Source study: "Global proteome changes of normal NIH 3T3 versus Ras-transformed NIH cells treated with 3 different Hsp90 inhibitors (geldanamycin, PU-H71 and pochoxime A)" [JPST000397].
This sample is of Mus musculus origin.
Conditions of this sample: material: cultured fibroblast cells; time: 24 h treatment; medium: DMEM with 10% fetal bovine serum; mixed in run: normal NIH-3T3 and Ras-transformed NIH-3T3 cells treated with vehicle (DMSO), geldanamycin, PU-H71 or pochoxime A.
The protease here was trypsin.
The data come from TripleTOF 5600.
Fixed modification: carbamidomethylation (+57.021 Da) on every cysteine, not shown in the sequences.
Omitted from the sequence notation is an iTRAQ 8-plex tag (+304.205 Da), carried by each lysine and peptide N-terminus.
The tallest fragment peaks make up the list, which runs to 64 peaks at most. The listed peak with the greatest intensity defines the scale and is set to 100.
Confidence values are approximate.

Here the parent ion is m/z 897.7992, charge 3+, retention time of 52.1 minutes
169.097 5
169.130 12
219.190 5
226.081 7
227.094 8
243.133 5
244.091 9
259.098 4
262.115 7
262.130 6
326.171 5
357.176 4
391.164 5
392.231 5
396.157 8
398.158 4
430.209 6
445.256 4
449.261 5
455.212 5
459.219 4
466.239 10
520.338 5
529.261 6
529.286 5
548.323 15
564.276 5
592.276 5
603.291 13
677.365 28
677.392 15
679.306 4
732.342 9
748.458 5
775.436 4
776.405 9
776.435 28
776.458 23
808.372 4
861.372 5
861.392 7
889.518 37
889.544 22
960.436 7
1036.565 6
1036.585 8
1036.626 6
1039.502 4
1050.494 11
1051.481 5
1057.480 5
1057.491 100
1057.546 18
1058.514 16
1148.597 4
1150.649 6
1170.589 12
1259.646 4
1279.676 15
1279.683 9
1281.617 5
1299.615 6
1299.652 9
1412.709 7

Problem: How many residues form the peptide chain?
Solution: It contains 21 residues.

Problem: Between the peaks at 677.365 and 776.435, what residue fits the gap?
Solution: Peak-to-peak difference 99.070; matches valine (V), residue mass 99.068.

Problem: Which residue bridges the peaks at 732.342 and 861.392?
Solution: A difference of 129.050 is observed; it matches glutamate (E), residue mass 129.043.

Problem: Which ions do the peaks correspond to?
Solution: 1057.491 [y9] | 889.518 [b6] | 677.365 [b4] | 776.435 [b5] | 548.323 [b3] | 603.291 [y5] | 1170.589 [y10] | 466.239 [y4] | 1279.683 [b9] | 244.091 [int(NE)] | 732.342 [y6] | 1036.585 [b7] | 960.436 [y8] | 262.115 [int(FN)] | 1412.709 [y12] | 226.081 [int(NE-H2O)] | 861.392 [y7] | 1299.615 [y11] | 529.261 [y9^2] | 1150.649 [b8] | 449.261 [b2] | 1281.617 [y11-H2O] | 520.338 [a3] | 455.212 [int(PVEE)] | 243.133 [int(EL)] | 357.176 [int(NEL)] | 1039.502 [y9-H2O] | 1148.597 [b18-NH3^2]

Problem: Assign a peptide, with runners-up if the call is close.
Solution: {"SGVEVLFNELEIPVEEHSFGR": "99%"}

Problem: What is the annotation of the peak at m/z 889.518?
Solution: The ion b6 gives the peak at m/z 889.518; it corresponds to the first 6 residues (SGVEVL), charge 1+.